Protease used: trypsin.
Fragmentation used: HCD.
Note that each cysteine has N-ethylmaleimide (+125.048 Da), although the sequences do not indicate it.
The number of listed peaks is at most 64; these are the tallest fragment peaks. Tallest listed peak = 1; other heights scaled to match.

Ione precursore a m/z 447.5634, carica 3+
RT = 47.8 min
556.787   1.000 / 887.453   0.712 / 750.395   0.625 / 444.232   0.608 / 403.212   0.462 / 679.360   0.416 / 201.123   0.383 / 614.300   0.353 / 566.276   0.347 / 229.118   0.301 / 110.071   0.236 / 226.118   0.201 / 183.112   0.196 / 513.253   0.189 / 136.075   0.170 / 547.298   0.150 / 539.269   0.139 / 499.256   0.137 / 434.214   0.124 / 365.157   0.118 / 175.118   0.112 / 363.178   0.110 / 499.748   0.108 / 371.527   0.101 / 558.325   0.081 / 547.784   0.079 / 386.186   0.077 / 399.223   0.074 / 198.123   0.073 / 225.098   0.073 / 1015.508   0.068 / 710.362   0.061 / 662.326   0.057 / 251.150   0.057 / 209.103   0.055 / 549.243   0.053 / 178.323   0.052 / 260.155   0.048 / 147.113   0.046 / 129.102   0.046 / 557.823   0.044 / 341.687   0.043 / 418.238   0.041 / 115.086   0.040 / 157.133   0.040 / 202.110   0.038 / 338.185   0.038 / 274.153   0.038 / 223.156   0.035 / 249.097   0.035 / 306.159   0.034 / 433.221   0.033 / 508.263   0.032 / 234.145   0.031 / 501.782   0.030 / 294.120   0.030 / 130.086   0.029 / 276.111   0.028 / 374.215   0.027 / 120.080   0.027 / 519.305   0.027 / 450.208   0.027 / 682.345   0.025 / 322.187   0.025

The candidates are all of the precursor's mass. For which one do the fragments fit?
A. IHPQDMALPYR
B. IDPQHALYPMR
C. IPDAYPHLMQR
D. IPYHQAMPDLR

B - IDPQHALYPMR. For the b and y ions, the match counts are 6 for A, 15 for B, 7 for C and 3 for D.

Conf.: 0.99
Matched peaks: Imm-H 110.071, Imm-Y 136.075, y1 175.118, int PQ-CO 198.123, a2 201.123, y3^2+ 202.110, int HA 209.103, int PQ 226.118, b2 229.118, y2 306.159, int HAL 322.187, int PQH 363.178, y9^3+ 371.527, y3-NH3 386.186, y3 403.212, int PQHA 434.214, y7^2+ 444.232, y8-NH3^2+ 499.748, y8^2+ 508.263, int PQHAL 547.298, y4-NH3 549.243, y9^2+ 556.787, y4 566.276, y10^2+ 614.300, b6 662.326, y5 679.360, int PQHALY 710.362, y6 750.395, y7 887.453, y8 1015.508